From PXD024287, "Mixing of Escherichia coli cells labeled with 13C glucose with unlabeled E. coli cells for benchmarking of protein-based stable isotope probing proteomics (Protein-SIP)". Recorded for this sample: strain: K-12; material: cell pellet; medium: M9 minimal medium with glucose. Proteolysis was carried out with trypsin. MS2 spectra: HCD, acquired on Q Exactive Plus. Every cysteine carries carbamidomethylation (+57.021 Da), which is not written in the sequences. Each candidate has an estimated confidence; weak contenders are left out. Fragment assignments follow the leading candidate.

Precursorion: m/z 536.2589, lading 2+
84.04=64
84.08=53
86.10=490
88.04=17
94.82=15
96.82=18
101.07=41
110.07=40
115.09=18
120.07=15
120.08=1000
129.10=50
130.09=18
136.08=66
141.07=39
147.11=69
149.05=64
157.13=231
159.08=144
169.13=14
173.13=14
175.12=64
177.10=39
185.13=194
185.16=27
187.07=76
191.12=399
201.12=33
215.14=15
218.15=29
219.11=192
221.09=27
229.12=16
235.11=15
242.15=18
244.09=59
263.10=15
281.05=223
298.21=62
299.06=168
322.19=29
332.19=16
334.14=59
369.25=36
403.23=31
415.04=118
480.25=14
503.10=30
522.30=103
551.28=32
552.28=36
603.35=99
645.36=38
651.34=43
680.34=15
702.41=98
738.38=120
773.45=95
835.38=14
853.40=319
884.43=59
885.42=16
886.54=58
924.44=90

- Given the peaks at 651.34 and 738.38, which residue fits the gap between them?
  The distance between the peaks is 87.04, which fits the residue mass of serine (S), 87.03.

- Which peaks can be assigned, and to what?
  - 175.12: y_1+
- 322.19: y_2+
- 522.30: y_4+
- 651.34: y_5+
- 738.38: y_6+
- 853.40: y_7+
- 924.44: y_8+
- 219.11: b_2+
- 334.14: b_3+
- 835.38: y_7-H2O+
- 191.12: a_2+
- 159.08: int(AD-CO)
- 173.13: int(SL-CO)
- 187.07: int(AD)
- 201.12: int(SL)
- 84.04: imm(E-H2O)
- 86.10: imm(L/I)
- 88.04: imm(D)
- 120.08: imm(F)

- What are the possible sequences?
  FADSESLFR
Confidence in the match: 99%

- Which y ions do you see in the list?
  y1, y2, y4, y5, y6, y7 and y8.

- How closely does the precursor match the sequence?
  From the calculated m/z, 536.2589, an error of 0.0 ppm follows.